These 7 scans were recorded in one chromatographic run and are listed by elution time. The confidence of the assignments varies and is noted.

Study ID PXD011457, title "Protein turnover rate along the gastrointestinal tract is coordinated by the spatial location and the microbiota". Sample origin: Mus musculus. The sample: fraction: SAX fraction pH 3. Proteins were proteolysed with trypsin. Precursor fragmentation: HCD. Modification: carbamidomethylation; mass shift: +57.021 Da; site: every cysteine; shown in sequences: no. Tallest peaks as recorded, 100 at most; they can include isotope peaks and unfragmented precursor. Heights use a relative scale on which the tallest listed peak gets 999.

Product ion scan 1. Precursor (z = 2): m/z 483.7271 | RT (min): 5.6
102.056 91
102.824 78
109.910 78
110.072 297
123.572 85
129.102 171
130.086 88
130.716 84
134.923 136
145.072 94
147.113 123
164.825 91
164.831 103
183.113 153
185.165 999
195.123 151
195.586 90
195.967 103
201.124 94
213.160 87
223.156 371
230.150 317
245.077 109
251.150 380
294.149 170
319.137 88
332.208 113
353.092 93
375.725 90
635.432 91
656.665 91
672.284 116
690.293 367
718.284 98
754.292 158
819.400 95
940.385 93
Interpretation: IVDETDM(ox)K, 90%
Chemical formula: C39H67N9O17S | Precursor error: +2.2 ppm | Protein match: Phospholipase D1 (Pld1, Q9Z280) | Organism: Mus musculus | Residues the ladder does not order: I1-V2, D3-D6
Ion assignments: 147.11: y1+, 294.15: y2+, 754.29: y6+, 213.16: b2+, 129.10: y1-H2O+, 130.09: y1-NH3+, 230.15: y2-CH4SO+, 690.29: y6-CH4SO+, 185.17: a2+, 102.06: immonium E

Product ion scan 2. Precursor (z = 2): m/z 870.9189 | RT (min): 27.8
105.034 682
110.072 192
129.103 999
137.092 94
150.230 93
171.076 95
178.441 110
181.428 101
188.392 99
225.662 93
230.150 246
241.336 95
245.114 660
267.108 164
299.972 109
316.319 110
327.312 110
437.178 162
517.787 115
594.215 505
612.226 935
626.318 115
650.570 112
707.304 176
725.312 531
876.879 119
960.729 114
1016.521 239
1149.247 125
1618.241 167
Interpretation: ETDHEIPTISGSTKPE, 60%
Ion assignments: 245.11: y2+, 1016.52: y10+, 612.23: b5+, 725.31: b6+, 594.22: b5-H2O+, 707.30: b6-H2O+, 230.15: int. TK, 267.11: int. HE, 110.07: immonium H

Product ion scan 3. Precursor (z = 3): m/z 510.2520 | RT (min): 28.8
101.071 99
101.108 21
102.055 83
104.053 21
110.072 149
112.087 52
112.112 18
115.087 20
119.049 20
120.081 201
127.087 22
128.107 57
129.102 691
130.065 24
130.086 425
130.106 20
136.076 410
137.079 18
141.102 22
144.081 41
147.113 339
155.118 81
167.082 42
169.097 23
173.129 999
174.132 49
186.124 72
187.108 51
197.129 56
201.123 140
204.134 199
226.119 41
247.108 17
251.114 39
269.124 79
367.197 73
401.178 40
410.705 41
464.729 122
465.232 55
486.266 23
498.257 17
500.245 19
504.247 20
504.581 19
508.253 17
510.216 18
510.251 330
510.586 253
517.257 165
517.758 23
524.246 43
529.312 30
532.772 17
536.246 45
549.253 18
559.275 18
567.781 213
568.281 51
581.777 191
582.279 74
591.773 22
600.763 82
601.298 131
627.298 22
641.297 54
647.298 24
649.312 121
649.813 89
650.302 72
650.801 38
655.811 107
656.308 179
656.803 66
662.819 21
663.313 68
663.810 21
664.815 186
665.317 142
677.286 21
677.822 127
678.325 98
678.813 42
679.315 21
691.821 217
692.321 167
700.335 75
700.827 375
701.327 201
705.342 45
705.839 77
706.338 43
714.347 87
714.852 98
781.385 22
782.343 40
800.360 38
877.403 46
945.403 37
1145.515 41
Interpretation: TVERDFEREYGK, 99%
Chemical formula: C66H101N19O23 | Precursor error: +1.6 ppm | Protein match: Bridging integrator 3 (Bin3, Q9JI08) | Organism: Mus musculus | Residues the ladder does not order: E3-R4
Ion assignments: 147.11: y1+, 204.13: y2+, 367.20: y3+, 781.39: y6+, 464.73: y7++, 664.82: y10++, 714.35: y11++, 201.12: b2+, 486.27: b4+, 601.30: b5+, 877.40: b7+, 517.26: b8++, 581.78: b9++, 663.31: b10++, 691.82: b11++, 129.10: y1-H2O+, 130.09: y1-NH3+, 186.12: y2-H2O+, 187.11: y2-NH3+, 591.77: y9-NH3++, 655.81: y10-H2O++, 656.31: y10-NH3++, 705.34: y11-H2O++, 705.84: y11-NH3++, 508.25: b8-H2O++, 1145.52: b9-NH3+, 173.13: a2+, 504.25: precursor-H2O+++, 510.25: precursor+++, 401.18: int. ERD, 500.25: int. VERD, 101.11: immonium K, 102.06: immonium E, 112.09: immonium R-NH3, 120.08: immonium F, 136.08: immonium Y, 130.11: y1-H2O+ M+1, 137.08: immonium Y M+1, 174.13: a2+ M+1, 465.23: y7++ M+1, 504.58: precursor-H2O+++ M+1, 510.59: precursor+++ M+1, 517.76: b8++ M+1, 582.28: b9++ M+1, 663.81: b10++ M+1, 665.32: y10++ M+1, 692.32: b11++ M+1, 706.34: y11-NH3++ M+1, 714.85: y11++ M+1

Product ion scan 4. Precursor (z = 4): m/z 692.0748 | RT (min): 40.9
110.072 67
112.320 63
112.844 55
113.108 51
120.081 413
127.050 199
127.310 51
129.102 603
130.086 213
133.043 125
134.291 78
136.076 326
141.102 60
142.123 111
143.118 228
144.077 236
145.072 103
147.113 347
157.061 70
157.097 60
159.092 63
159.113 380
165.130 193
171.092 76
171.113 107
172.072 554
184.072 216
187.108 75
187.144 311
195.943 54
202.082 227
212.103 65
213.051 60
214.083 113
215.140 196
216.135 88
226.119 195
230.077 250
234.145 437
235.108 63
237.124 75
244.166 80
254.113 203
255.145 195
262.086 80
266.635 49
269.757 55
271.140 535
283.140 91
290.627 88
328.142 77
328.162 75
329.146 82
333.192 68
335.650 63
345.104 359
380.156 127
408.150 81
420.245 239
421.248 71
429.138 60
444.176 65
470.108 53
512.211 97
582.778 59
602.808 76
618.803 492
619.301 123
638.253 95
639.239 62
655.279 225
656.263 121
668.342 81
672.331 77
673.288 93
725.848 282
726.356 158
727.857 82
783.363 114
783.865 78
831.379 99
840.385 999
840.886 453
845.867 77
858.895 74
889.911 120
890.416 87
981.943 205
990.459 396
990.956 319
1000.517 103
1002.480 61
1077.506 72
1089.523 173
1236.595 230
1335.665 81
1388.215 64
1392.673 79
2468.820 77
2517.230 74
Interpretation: NGVGNSSGLGGSVNDDVFSSSRHDSVSK, 99%
Chemical formula: C111H177N37O46 | Precursor error: +1.9 ppm | Protein match: Desmoplakin (Dsp, E9Q557) | Organism: Mus musculus | Residues the ladder does not order: N1-G2, N5-G8, G10-S12, S19-R22, H23-D24, S25-V26
Ion assignments: 147.11: y1+, 234.15: y2+, 420.25: y4+, 672.33: y6+, 1089.52: y10+, 1236.60: y11+, 618.80: y11++, 1335.67: y12+, 668.34: y12++, 725.85: y13++, 783.36: y14++, 840.39: y15++, 889.91: y16++, 990.46: y19++, 172.07: b2+, 271.14: b3+, 328.16: b4+, 673.29: b8+, 129.10: y1-H2O+, 130.09: y1-NH3+, 216.14: y2-H2O+, 831.38: y15-H2O++, 981.94: y19-NH3++, 254.11: b3-NH3+, 512.21: b6-NH3+, 655.28: b8-H2O+, 656.26: b8-NH3+, 144.08: a2+, 143.12: int. GL-CO, 157.10: int. GV, 159.11: int. SV-CO, 171.11: int. GL, 184.07: int. NS-H2O, 187.11: int. SV, 202.08: int. NS, 230.08: int. ND, 235.11: int. FS, 329.15: int. VND, 345.10: int. NDD, 444.18: int. VNDD, 110.07: immonium H, 120.08: immonium F, 421.25: y4+ M+1, 619.30: y11++ M+1, 726.36: y13++ M+1, 783.87: y14++ M+1, 840.89: y15++ M+1, 890.42: y16++ M+1, 990.96: y19++ M+1

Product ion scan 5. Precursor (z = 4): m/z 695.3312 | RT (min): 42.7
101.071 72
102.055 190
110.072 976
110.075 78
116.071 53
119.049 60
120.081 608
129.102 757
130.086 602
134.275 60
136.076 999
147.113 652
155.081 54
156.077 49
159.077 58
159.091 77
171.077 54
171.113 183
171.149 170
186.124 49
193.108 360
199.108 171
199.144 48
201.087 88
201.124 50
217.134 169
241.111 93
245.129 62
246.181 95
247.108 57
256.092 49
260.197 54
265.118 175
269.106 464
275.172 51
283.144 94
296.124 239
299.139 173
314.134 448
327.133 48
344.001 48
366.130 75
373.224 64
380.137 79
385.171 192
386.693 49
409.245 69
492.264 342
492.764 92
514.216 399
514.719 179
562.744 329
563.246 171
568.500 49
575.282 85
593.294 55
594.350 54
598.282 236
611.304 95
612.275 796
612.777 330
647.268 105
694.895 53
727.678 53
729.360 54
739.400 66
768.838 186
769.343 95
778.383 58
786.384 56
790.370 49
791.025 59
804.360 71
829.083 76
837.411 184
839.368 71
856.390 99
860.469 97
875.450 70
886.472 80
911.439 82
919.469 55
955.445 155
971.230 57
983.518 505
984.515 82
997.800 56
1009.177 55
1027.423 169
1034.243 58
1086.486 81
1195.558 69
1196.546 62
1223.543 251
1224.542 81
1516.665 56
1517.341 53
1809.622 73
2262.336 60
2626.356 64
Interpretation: HMEGDRTEAPVPTDASTPFKSDYVK, 99%
Chemical formula: C120H184N32O42S | Precursor error: -0.3 ppm | Protein match: Nesprin-2 (Syne2, Q6ZWQ0) | Organism: Mus musculus | Residues the ladder does not order: H1-M2, E3-A9, P12-D14, S16-T17, S21-D22
Ion assignments: 147.11: y1+, 246.18: y2+, 409.25: y3+, 611.30: y5+, 739.40: y6+, 886.47: y7+, 983.52: y8+, 492.26: y8++, 778.38: y14++, 837.41: y23+++, 269.11: b2+, 1027.42: b9+, 514.22: b9++, 562.74: b10++, 1223.54: b11+, 612.28: b11++, 768.84: b14++, 804.36: b15++, 129.10: y1-H2O+, 130.09: y1-NH3+, 593.29: y5-H2O+, 380.14: b3-H2O+, 839.37: b16-NH3++, 241.11: a2+, 1195.56: a11+, 159.08: int. AS, 171.11: int. PT-CO, 199.11: int. PT, 201.09: int. EA, 217.13: int. PF-CO, 245.13: int. PF, 296.12: int. PTD-H2O, 314.13: int. PTD, 366.13: int. SDY, 373.22: int. PFK, 385.17: int. PTDA, 575.28: int. PFKSD, 102.06: immonium E, 110.07: immonium H, 120.08: immonium F, 136.08: immonium Y, 492.76: y8++ M+1, 514.72: b9++ M+1, 563.25: b10++ M+1, 612.78: b11++ M+1, 769.34: b14++ M+1, 984.52: y8+ M+1, 1224.54: b11+ M+1

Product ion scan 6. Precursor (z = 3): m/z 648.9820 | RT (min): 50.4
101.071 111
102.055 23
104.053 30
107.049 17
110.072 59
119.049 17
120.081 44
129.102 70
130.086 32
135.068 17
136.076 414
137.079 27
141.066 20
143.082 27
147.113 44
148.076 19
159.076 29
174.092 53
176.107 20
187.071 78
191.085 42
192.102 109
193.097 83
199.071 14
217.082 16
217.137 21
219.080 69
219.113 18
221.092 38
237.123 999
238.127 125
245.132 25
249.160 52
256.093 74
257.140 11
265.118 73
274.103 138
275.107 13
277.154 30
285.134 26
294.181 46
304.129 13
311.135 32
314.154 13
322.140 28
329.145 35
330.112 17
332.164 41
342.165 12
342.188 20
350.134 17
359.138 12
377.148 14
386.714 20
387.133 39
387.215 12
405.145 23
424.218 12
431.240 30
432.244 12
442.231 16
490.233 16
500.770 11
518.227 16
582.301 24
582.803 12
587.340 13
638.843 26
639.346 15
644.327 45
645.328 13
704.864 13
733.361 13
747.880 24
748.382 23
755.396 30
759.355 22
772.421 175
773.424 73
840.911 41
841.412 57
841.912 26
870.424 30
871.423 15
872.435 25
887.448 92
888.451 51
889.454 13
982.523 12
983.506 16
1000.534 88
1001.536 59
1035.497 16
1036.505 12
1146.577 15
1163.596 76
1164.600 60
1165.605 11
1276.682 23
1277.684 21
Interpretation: TYGESMLYLDGQRHFK, 99%
Chemical formula: C87H129N23O26S | Precursor error: +2.2 ppm | Residues the ladder does not order: T1-Y2, S5-M6, G11-Q12
Ion assignments: 147.11: y1+, 294.18: y2+, 431.24: y3+, 587.34: y4+, 772.42: y6+, 386.71: y6++, 887.45: y7+, 1000.53: y8+, 500.77: y8++, 1163.60: y9+, 582.30: y9++, 1276.68: y10+, 638.84: y10++, 747.88: y12++, 840.91: y14++, 265.12: b2+, 322.14: b3+, 129.10: y1-H2O+, 130.09: y1-NH3+, 277.15: y2-NH3+, 755.40: y6-NH3+, 870.42: y7-NH3+, 982.52: y8-H2O+, 983.51: y8-NH3+, 1146.58: y9-NH3+, 304.13: b3-H2O+, 237.12: a2+, 159.08: int. GE-CO, 187.07: int. GE, 191.09: int. SM-CO, 193.10: int. YG-CO, 199.07: int. ES-H2O, 217.08: int. ES, 217.14: int. ML-CO, 219.08: int. SM, 221.09: int. YG, 245.13: int. ML, 256.09: int. GES-H2O, 257.14: int. HF-CO, 274.10: int. GES, 285.13: int. HF, 314.15: int. SML-H2O, 332.16: int. SML, 342.19: int. GQR, 350.13: int. YGE, 405.15: int. GESM, 101.07: immonium Q, 102.06: immonium E, 104.05: immonium M, 110.07: immonium H, 120.08: immonium F, 136.08: immonium Y, 137.08: immonium Y M+1, 238.13: a2+ M+1, 275.11: int. GES M+1, 387.22: y6++ M+1, 432.24: y3+ M+1, 582.80: y9++ M+1, 639.35: y10++ M+1, 748.38: y12++ M+1, 773.42: y6+ M+1, 841.41: y14++ M+1, 841.91: y14++ M+2, 871.42: y7-NH3+ M+1, 888.45: y7+ M+1, 889.45: y7+ M+2, 1001.54: y8+ M+1, 1164.60: y9+ M+1, 1165.61: y9+ M+2, 1277.68: y10+ M+1

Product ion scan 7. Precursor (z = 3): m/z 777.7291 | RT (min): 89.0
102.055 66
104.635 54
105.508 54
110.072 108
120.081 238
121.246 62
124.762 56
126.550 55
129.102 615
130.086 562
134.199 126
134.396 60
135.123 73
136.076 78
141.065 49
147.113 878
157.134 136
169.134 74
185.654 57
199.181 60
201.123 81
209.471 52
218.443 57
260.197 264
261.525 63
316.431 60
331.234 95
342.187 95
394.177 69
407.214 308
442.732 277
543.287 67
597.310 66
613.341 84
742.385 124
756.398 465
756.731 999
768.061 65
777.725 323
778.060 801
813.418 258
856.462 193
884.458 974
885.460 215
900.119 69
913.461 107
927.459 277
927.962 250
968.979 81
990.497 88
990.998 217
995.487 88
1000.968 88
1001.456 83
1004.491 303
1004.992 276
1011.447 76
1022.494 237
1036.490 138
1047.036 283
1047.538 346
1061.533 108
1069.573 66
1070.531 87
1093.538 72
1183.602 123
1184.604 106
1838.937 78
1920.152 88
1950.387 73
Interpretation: GQRASLEAAIADAEQRGEM(ox)AIK, 90%
Chemical formula: C95H163N31O35S | Precursor error: +0.3 ppm | Protein match: Keratin, type II cytoskeletal 8 (Krt8, P11679) | Organism: Mus musculus | Residues the ladder does not order: G1-R3, A4-L6, I10-D12, A13-E18
Ion assignments: 147.11: y1+, 260.20: y2+, 331.23: y3+, 995.49: y19++, 342.19: b3+, 613.34: b6+, 742.39: b7+, 813.42: b8+, 407.21: b8++, 884.46: b9+, 442.73: b9++, 1183.60: b12+, 927.46: b18++, 1000.97: b19++, 1036.49: b20++, 129.10: y1-H2O+, 130.09: y1-NH3+, 856.46: a9+, 756.40: precursor-CH4SO+++, 777.73: precursor+++, 201.12: int. SL, 102.06: immonium E, 756.73: precursor-CH4SO+++ M+1, 778.06: precursor+++ M+1, 885.46: b9+ M+1, 927.96: b18++ M+1, 1184.60: b12+ M+1